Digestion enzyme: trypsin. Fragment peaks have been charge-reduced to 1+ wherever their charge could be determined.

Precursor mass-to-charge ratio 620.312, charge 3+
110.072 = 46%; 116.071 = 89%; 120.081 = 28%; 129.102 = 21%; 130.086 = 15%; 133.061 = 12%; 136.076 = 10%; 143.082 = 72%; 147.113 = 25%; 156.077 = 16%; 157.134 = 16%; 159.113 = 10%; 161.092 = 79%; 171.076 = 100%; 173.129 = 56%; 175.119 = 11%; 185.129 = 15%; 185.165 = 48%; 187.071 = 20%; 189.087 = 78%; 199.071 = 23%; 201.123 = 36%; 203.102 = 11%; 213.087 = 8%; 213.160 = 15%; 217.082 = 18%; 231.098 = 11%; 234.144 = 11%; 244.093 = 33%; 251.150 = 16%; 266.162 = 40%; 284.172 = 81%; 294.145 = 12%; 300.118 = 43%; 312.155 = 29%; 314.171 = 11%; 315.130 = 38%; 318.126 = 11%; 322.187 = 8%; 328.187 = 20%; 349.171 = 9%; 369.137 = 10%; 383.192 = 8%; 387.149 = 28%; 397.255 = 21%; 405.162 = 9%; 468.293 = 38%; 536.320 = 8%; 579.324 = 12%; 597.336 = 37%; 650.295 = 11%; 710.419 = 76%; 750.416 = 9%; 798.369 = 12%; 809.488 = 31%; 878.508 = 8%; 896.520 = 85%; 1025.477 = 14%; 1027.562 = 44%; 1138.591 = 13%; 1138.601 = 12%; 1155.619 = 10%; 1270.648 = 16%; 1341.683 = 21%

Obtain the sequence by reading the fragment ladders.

The 3+ precursor ion, m/z 620.312, has neutral mass 1857.914 Da.

y ions read from the C-terminal end; the starting point is water plus a proton (19.018):
y1 147.113: +128.095 = K
y2 284.172: +137.059 = H
y3 397.255: +113.083 = L/I
y4 468.293: +71.038 = A
y5 597.336: +129.043 = E
y6 710.419: +113.083 = L/I
y7 809.488: +99.069 = V
y8 896.520: +87.032 = S
y9 1027.562: +131.042 = M
y10 1155.619: +128.057 = Q
y11 1270.648: +115.029 = D
y12 1341.683: +71.035 = A
Final y -> MH+: 517.24 = a gap, left open

The b series is read from the N-terminus and starts from a proton (1.007):
b2 189.087: +188.080 = a gap (could be G + M, or S + T, in either order)
b3 318.126: +129.039 = E
b4 405.162: +87.036 = S

The complement of y 1341.683 lies 113.08 from b 405.162: L/I

The steps fix [188.080]ESLADQMSVLEALHK, where a mass stands for residues that they leave open. I and L are not distinguished.

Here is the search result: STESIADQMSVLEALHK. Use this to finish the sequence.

188.080 = ST (calculated 188.080)
Whole peptide: calculated 1857.914 Da, measured 1857.914.

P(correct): 0.99
Ion assignments: 110.07 [imm H], 129.10 [y1-18], 130.09 [y1-17], 147.11 [y1], 157.13 [int(IA-28)], 161.09 [a2], 171.08 [b2-18], 173.13 [int(SI-28)], 185.13 [int(IA)], 185.17 [int(VL-28)], 187.07 [int(AD)], 189.09 [b2], 199.07 [int(ES-18)], 201.12 [int(SI)], 203.10 [int(TE-28)], 213.09 [int(TE-18)], 213.16 [int(VL)], 217.08 [int(ES)], 231.10 [int(TE)], 244.09 [int(DQ)], 251.15 [int(LH)], 266.16 [y2-18], 284.17 [y2], 300.12 [b3-18], 314.17 [int(LEA)], 315.13 [int(ADQ)], 318.13 [b3], 322.19 [int(ALH)], 387.15 [b4-18], 397.26 [y3], 405.16 [b4], 468.29 [y4], 579.32 [y5-18], 597.34 [y5], 710.42 [y6], 809.49 [y7], 878.51 [y8-18], 896.52 [y8], 1027.56 [y9], 1138.59 [y10-17], 1155.62 [y10], 1270.65 [y11], 1341.68 [y12]